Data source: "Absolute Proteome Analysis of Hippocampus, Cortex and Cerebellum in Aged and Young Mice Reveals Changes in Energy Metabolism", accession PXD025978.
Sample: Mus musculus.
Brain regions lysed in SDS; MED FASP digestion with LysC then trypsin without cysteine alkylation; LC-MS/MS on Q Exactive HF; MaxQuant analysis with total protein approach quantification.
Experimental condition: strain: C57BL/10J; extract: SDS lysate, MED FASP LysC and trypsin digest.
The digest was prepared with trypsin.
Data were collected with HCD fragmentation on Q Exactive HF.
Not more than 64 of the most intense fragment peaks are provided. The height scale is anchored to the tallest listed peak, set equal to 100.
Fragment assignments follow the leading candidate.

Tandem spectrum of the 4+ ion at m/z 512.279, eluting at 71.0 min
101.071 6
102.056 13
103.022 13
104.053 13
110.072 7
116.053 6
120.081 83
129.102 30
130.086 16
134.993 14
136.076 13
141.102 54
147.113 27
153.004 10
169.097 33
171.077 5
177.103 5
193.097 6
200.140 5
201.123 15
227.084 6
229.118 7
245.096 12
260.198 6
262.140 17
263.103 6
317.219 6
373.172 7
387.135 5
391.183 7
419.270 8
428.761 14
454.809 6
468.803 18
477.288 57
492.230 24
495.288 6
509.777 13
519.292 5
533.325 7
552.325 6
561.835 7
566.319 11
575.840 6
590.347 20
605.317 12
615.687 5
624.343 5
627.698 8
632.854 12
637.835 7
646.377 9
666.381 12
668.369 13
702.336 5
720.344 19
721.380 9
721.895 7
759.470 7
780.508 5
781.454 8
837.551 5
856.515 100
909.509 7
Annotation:
imm. E: 102.056
imm. F: 120.081
y1-H2O: 129.102
y1-NH3: 130.086
y1: 147.113
y2: 262.140
y3-H2O: 373.172
y3: 391.183
b8²⁺: 419.270
b9²⁺: 468.803
y4: 492.230
b10²⁺: 533.325
b11²⁺: 561.835
b12²⁺: 590.347
y5: 605.317
y6-H2O: 702.336
y6: 720.344
b7: 780.508
Peptide matches:
1. KPTRLAIGVEGGFDLTEDK, probability 0.99
Modified residues: none | Formula: C90H148N24O30 | Explained intensity: 36% | Bond coverage: 12 of 18 | Protein: Ubiquitin carboxyl-terminal hydrolase 5 (Usp5, P56399) | Observed mass: 2045.087 Da